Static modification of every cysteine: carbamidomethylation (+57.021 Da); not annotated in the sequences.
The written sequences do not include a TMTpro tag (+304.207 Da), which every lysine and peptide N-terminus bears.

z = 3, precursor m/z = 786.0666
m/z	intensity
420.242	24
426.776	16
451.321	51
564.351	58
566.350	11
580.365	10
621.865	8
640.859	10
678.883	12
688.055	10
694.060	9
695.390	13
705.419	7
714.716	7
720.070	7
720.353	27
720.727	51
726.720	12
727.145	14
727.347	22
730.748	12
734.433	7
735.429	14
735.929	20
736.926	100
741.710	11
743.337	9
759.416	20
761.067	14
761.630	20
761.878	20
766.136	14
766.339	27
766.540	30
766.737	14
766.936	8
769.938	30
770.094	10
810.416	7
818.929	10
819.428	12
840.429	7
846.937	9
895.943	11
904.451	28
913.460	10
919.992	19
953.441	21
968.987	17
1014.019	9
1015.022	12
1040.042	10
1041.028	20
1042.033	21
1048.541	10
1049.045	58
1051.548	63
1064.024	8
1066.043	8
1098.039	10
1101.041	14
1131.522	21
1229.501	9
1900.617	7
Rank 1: DANDS(+79.97)INDKEDK
Certainty: 99%
PTMs: phosphorylation on S5
Elemental formula: C77[13C]21H162N19[15N]6O38P
Calculated monoisotopic mass: 2355.1777 Da
Share of listed intensity explained: 35%
Cleavages seen: 9 of 11
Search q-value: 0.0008
Source protein: RNA helicase (PF3D7_0527900, A0A5K1K8X8)
Position in protein: 70-81
Protein's organism: Plasmodium falciparum
Order not fixed by the main ion series: A2-D4
Peaks accounted for: 451.32 -> y_1, 566.35 -> y_2, 695.39 -> y_3, 564.35 -> y_4 2+, 621.87 -> y_5 2+, 678.88 -> y_6 2+, 735.43 -> y_7 2+, 818.93 -> y_8 2+, 968.99 -> y_11 2+, 420.24 -> b_1, 720.35 -> b_4, 1229.50 -> b_8, 953.44 -> b_11 2+, 769.94 -> y_8-H3PO4 2+, 810.42 -> y_8-NH3 2+, 919.99 -> y_11-H3PO4 2+, 1131.52 -> b_8-H3PO4, 846.94 -> b_10-H3PO4 2+, 904.45 -> b_11-H3PO4 2+, 735.93 -> y_7 2+ 13C, 819.43 -> y_8 2+ 13C

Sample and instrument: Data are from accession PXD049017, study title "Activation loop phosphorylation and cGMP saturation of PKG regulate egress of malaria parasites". Source organism: Plasmodium falciparum 3D7. Conditions of this sample: strain: 3D7; material: schizonts; treatment: compound 2 for 2 h then washout for 15 min; extract: phosphopeptides (SMOAC TiO2 and Fe-NTA), high pH reversed-phase fraction; tmt mix: PKG-GFP control, pkg T695A and pkg T695E lines (rapamycin treated), 3 biological x 2 technical replicates; fraction: 4. Protease used: trypsin. Instrument used: Orbitrap Eclipse. Fragmentation used: CID.